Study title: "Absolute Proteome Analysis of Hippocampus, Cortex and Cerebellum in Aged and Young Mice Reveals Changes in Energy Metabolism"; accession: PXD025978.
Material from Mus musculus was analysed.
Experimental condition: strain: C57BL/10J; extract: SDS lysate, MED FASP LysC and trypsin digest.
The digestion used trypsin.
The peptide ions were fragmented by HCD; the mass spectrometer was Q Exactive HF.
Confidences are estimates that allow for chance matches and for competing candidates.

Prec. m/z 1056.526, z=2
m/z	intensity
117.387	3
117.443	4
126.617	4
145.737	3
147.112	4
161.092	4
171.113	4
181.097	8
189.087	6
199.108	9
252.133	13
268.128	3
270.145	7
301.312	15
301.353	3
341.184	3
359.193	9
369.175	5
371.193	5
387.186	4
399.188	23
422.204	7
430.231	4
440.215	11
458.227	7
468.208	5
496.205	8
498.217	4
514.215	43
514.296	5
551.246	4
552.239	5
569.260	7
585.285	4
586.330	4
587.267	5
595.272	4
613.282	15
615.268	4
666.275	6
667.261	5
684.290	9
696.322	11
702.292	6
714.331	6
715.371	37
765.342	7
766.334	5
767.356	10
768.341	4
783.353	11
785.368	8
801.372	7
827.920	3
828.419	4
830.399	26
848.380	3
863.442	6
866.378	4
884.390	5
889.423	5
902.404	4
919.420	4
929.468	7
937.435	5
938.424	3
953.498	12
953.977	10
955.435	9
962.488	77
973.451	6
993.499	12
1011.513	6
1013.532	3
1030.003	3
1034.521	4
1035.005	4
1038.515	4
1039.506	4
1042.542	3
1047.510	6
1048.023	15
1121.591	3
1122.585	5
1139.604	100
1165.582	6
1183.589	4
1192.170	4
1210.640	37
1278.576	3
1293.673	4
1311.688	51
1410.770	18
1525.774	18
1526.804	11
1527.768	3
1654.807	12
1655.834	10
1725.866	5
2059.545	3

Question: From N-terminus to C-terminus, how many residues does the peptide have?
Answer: The peptide is 20 residues long.

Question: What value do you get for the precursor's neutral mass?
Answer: 2111.037 Da, where the mass equals 2 times (m/z − 1.00728).

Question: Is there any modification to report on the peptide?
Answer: No, none.

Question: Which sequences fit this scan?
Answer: STPTAEDVTAPLVDERAPDK
Certainty: 99%

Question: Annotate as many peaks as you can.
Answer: y1 147.112 | y3 359.193 | y4 430.231 | y5 586.330 | y6 715.371 | y7 830.399 | y8 929.468 | y9 1042.542 | y10 1139.604 | y11 1210.640 | y12 1311.688 | y13 1410.770 | y14 1525.774 | y15 1654.807 | y15 2+ 827.920 | y16 1725.866 | y16 2+ 863.442 | y18 2+ 962.488 | b2 189.087 | b4 387.186 | b5 458.227 | b6 587.267 | b7 702.292 | b8 801.372 | b9 902.404 | b10 973.451 | b12 1183.589 | y3-H2O 341.184 | y10-H2O 1121.591 | y10-NH3 1122.585 | y12-H2O 1293.673 | y18-NH3 2+ 953.977 | b3-H2O 268.128 | b4-H2O 369.175 | b5-H2O 440.215 | b6-H2O 569.260 | b7-H2O 684.290 | b8-H2O 783.353 | b9-H2O 884.390 | b10-H2O 955.435 | b12-H2O 1165.582 | a2 161.092 | precursor-H2O 2+ 1047.510 | precursor-NH3 2+ 1048.023 | TP-CO internal 171.113 | TP-H2O internal 181.097 | TP internal 199.108 | PTA-H2O internal 252.133 | PTA internal 270.145 | TPTA internal 371.193 | PTAE internal 399.188 | PTAED internal 514.215 | PTAEDV internal 613.282 | y15 2+ iso1 828.419